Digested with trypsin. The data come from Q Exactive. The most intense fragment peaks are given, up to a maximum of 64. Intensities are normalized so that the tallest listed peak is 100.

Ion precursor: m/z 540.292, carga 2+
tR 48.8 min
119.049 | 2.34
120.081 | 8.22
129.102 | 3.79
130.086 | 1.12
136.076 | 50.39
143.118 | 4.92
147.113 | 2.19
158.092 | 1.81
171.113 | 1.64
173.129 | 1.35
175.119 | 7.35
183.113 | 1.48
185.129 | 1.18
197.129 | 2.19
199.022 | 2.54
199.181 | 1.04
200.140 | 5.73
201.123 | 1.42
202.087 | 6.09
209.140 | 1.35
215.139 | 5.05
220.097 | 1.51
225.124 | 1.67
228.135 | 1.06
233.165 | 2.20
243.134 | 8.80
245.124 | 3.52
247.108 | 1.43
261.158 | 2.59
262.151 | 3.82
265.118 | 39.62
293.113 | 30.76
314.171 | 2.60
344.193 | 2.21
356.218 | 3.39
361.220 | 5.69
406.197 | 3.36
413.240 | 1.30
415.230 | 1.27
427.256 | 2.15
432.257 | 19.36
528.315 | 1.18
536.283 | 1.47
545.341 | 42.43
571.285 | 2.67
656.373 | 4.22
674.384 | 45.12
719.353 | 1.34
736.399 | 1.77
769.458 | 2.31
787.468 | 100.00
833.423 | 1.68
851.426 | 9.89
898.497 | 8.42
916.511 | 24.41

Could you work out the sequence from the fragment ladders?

The precursor ion (m/z 540.292, charge 2+) has a neutral mass of 1078.569 Da.

From the C-terminus, the y series, with water plus one proton (19.018) as its origin:
y1 175.119: +156.101 = R
y2 262.151: +87.032 = S
y3 361.220: +99.069 = V
y4 432.257: +71.037 = A
y5 545.341: +113.084 = L/I
y6 674.384: +129.043 = E
y7 787.468: +113.084 = L/I
y8 916.511: +129.043 = E
End of the y ladder to MH+: 163.07 = Y

b ladder, starting at 1.007 for a proton, read from the N-terminus:
b2 293.113: +292.106 = a gap consistent with E + Y
b3 406.197: +113.084 = L/I

Match = YELELAVSR, mass (calc.) = 1078.566 Da. The mass differences alone cannot distinguish L from I.

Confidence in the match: firm
Peak identities: y(7) (787.468) | immonium Y (136.076) | y(6) (674.384) | y(5) (545.341) | a(2) (265.118) | b(2) (293.113) | y(8) (916.511) | y(4) (432.257) | internal EL (243.134) | y(8)-H2O (898.497) | y(1) (175.119) | y(3) (361.220) | internal EL-CO (215.139) | internal AV-CO (143.118) | y(6)-H2O (656.373) | y(2) (262.151) | y(2)-NH3 (245.124) | internal LEL (356.218) | b(3) (406.197) | internal ELA (314.171) | y(7)-H2O (769.458) | y(3)-NH3 (344.193) | internal LELA (427.256) | y(1)-NH3 (158.092) | internal EL-H2O (225.124) | internal AV (171.113) | internal ELAV (413.240) | y(4)-NH3 (415.230) | y(5)-NH3 (528.315) | internal LA (185.129)